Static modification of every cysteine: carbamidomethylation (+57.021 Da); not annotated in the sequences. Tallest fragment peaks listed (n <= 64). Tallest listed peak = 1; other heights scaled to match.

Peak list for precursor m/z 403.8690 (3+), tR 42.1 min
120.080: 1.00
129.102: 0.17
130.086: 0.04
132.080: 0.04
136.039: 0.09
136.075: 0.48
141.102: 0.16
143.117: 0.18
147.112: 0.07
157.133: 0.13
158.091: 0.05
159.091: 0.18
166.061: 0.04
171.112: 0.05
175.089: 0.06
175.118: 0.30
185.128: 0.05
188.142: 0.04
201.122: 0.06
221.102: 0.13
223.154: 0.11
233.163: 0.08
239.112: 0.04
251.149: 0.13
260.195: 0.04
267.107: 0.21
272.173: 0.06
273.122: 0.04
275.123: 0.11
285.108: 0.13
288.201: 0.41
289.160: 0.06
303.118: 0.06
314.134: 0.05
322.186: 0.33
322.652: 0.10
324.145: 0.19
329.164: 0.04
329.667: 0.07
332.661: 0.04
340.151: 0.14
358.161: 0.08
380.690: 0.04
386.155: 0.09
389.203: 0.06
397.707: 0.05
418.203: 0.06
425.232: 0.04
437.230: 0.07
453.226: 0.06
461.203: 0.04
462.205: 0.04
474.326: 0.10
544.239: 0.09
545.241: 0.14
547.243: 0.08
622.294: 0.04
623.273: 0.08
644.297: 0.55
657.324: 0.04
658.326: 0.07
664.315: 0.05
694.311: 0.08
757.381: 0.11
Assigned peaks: {"y1 +R": 175.118, "y2 +N": 289.160, "y3 +E": 418.203, "y4 +E": 547.243, "y5 +P": 644.297, "y5²⁺": 322.652, "y6 +I": 757.381, "b4": 453.226, "y1-NH3": 158.091, "a2": 175.089, "a4": 425.232}
Leading candidate: MALHIPEENR
How sure: very strong, 99%
Not ruled out: nothing close
PTMs: none
Matched intensity: 19%
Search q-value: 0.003
Measured neutral mass: 1208.585 Da
Order not shown by the fragments: M1-H4

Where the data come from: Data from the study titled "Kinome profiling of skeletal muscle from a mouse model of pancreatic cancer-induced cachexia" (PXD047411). The sample derives from Mus musculus. Sample details: strain: C57BL/6J; material: quadriceps muscle; extract: multiplexed kinase inhibitor bead enrichment. For digestion, trypsin was used. Spectra were recorded on Q Exactive HF using HCD fragmentation.